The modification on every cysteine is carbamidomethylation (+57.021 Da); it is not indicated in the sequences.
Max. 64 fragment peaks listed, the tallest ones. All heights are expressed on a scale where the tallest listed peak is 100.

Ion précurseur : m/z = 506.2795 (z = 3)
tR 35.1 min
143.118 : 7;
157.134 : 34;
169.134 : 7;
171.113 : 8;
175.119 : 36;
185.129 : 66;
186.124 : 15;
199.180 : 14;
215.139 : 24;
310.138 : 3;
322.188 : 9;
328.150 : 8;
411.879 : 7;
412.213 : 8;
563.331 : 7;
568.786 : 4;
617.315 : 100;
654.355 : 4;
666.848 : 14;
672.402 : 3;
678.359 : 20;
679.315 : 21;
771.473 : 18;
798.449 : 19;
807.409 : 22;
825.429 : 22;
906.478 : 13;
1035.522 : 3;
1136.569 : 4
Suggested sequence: IAVPTEVKNNEFR
Conf.: 90%
Molecular formula: C67H109N19O21
Calculated mass: 1515.8045 Da
Precursor error: +8.0 ppm
Bond coverage: 9 of 12
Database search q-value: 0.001
Residues the ladder does not order: I1-A2, N9-E11
Peaks accounted for: 143.12 internal AV-CO, 157.13 a2+, 171.11 internal AV, 175.12 y1+, 185.13 b2+, 310.14 internal PTE-H2O, 322.19 y2+, 328.15 internal PTE, 411.88 y10+++, 412.21 y10+++ iso1, 568.79 y9++, 617.32 y10++, 666.85 y11++, 679.32 y5+, 807.41 y6+, 906.48 y7+, 1035.52 y8+, 1136.57 y9+

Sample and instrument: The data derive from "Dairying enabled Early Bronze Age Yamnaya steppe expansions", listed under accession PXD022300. Calculus decalcified in EDTA; proteins digested with trypsin by filter-aided sample preparation or SP3; C18 StageTip cleanup; nanoLC-MS/MS on a C18 HSS T3 column, data-dependent HCD on a Q Exactive HF or a Q Exactive. Conditions of this sample: organism: Homo sapiens; material: dental calculus (ancient). Cleaved with trypsin. Spectra were acquired on Q Exactive HF.